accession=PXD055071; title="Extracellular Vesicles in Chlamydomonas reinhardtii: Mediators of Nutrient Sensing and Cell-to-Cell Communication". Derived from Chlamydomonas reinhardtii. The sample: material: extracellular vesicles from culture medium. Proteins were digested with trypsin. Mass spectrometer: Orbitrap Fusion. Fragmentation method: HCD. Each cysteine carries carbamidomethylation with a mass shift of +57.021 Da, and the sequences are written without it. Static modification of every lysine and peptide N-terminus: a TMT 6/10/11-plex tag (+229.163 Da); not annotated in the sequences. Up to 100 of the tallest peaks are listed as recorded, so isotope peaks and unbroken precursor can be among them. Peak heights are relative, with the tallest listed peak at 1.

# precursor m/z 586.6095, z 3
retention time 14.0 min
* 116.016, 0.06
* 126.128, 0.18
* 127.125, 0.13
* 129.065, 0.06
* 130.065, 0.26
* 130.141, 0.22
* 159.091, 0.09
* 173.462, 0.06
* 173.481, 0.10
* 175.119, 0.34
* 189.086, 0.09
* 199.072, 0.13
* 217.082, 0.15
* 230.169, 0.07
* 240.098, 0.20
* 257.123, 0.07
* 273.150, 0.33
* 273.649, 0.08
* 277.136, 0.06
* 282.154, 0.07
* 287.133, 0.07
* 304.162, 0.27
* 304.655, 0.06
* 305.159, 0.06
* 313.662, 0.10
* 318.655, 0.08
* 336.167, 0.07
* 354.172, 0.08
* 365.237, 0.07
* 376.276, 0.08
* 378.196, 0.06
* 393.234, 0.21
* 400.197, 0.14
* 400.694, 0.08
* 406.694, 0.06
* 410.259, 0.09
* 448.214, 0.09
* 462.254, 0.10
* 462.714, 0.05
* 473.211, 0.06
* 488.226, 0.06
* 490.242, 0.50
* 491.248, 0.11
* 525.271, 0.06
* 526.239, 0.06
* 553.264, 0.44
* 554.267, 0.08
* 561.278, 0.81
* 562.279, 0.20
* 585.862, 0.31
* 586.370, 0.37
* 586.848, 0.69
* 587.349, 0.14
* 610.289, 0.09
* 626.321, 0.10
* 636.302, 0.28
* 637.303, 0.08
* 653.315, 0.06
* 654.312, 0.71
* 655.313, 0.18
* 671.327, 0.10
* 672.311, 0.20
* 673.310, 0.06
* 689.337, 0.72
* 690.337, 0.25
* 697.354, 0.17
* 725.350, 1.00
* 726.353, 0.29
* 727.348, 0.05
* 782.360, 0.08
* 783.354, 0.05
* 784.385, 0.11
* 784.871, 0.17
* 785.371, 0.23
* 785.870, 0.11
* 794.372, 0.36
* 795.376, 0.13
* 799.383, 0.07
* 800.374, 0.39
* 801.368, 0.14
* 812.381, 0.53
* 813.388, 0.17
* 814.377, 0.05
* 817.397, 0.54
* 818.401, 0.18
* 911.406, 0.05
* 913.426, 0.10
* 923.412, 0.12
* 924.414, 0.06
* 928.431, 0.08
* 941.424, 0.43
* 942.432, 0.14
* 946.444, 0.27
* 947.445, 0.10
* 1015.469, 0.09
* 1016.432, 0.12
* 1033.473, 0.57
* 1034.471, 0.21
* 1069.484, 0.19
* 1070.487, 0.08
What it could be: {"YCTASEQQAWER": "99%"}
Mods: only the fixed ones | Chemical formula: C72[13C]4H113N20[15N]O25S | Precursor error: +1.4 ppm | Backbone bonds with an ion: 11 of 11
Marked peaks:
y1	175.119
y2	304.162
y3	490.242
y4	561.278
y5	689.337
y6	817.397
y7	946.444
y8	1033.473
b1	393.234
b2	553.264
b3	654.312
b4	725.350
b5	812.381
b6	941.424
b7	1069.484
y2-NH3	287.133
y3-NH3	473.211
y5-H2O	671.327
y5-NH3	672.311
y5-H2O++	336.167
y6-H2O	799.383
y6-NH3	800.374
y6-H2O++	400.197
y7-H2O	928.431
y8-H2O	1015.469
b3-H2O	636.302
b5-H2O	794.372
b6-H2O	923.412
a1	365.237
a2	525.271
a3	626.321
a4	697.354
a5	784.385
a6	913.426
int(SE-CO)	189.086
int(SE-H2O)	199.072
int(SE)	217.082
int(QQ)	257.123
W immonium	159.091
cleaved tag	230.169
reporter ion	126.128
reporter ion	127.125
reporter ion	130.141
y6-H2O++ iso1	400.694
y3 iso1	491.248
b2 iso1	554.267
y4 iso1	562.279
b3-H2O iso1	637.303
b3 iso1	655.313
y5-NH3 iso1	673.310
y5 iso1	690.337
b4 iso1	726.353
b5-H2O iso1	795.376
b5 iso1	813.388
y6 iso1	818.401
b6-H2O iso1	924.414
b6 iso1	942.432
y7 iso1	947.445
y8 iso1	1034.471
b7 iso1	1070.487